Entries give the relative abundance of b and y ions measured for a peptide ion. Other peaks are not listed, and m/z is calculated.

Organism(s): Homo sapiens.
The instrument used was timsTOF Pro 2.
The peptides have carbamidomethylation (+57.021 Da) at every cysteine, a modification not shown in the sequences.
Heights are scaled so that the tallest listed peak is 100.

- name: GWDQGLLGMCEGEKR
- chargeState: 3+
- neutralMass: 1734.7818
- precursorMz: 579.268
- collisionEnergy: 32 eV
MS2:
483.710		100 "y8^2"
540.252		52 "y9^2"
618.321		52 "y5"
389.679		51 "y6^2"
455.199		49 "y7^2"
489.278		48 "y4"
359.135		44 "b3"
544.215		43 "b5"
778.351		38 "y6"
1249.603		38 "y11"
746.848		37 "y13^2"
625.305		36 "y11^2"
596.794		35 "y10^2"
1192.581		31 "y10"
966.413		30 "y8"
909.392		30 "y7"
781.342		19 "b14^2"
1079.497		16 "y9"
827.405		12 "b8"
1678.768		4 "y14"
END

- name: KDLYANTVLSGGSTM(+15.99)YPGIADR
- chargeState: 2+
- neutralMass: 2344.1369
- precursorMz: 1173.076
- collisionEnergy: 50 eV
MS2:
520.277		100 "b4"
244.129		96 "b2"
628.341		91 "y6"
474.267		88 "y4"
1018.557		86 "b9"
1105.589		79 "b10"
1219.632		78 "b12"
1440.679		78 "y14"
791.405		77 "y7"
905.473		68 "b8"
591.314		60 "b5"
1327.595		60 "y13"
806.404		43 "b7"
1039.488		41 "y9"
END

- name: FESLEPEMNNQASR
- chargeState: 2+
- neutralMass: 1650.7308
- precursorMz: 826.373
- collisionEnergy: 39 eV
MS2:
606.277		100 "b5"
820.373		99 "y7"
949.416		80 "y8"
963.413		76 "b8"
1288.595		74 "y11"
333.188		71 "y3"
1046.468		69 "y9"
364.150		61 "b3"
477.234		53 "b4"
277.118		52 "b2"
1175.511		49 "y10"
1319.557		41 "b11"
689.333		38 "y6"
1375.627		22 "y12"
END

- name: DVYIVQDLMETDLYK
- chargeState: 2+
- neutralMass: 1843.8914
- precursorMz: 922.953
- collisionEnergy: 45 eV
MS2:
378.166		100 "b3"
899.418		96 "y7"
639.335		86 "y5"
491.250		59 "b4"
590.318		53 "b5"
1255.588		48 "y10"
1012.502		33 "y8"
423.260		29 "y3"
1354.656		27 "y11"
1127.529		26 "y9"
1307.619		25 "b11"
1077.529		22 "b9"
538.287		21 "y4"
833.404		20 "b7"
768.377		19 "y6"
718.377		16 "b6"
946.488		14 "b8"
END

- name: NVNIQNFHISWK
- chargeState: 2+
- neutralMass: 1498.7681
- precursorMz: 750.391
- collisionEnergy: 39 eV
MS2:
533.308		100 "y4"
420.224		96 "y3"
328.162		68 "b3"
333.192		60 "y2"
441.246		48 "b4"
1059.537		46 "y8"
214.119		46 "b2"
670.367		45 "y5"
1172.621		36 "y9"
683.347		35 "b6"
931.478		35 "y7"
1080.558		31 "b9"
830.416		24 "b7"
1167.591		20 "b10"
1286.664		19 "y10"
817.436		14 "y6"
967.474		4 "b8"
END

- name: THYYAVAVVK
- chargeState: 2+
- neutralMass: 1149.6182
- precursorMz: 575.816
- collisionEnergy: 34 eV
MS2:
912.519		100 "y8"
246.181		87 "y2"
905.452		78 "b8"
402.177		72 "b3"
239.114		63 "b2"
735.346		63 "b6"
586.392		55 "y6"
515.355		50 "y5"
806.383		45 "b7"
416.287		31 "y4"
565.241		30 "b4"
636.278		30 "b5"
749.456		30 "y7"
END

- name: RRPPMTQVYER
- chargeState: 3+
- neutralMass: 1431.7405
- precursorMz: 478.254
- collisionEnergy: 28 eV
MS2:
565.300		100 "b9^2"
694.352		87 "y5"
483.769		82 "b8^2"
638.827		80 "y10^2"
467.225		76 "y3"
560.776		70 "y9^2"
629.822		64 "b10^2"
795.400		59 "y6"
566.293		42 "y4"
END

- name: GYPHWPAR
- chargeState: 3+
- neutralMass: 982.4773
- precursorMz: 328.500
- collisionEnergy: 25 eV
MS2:
529.288		100 "y4"
666.347		77 "y5"
343.209		59 "y3"
382.204		52 "y6^2"
321.145		22 "b5^2"
333.677		19 "y5^2"
246.156		9 "y2"
END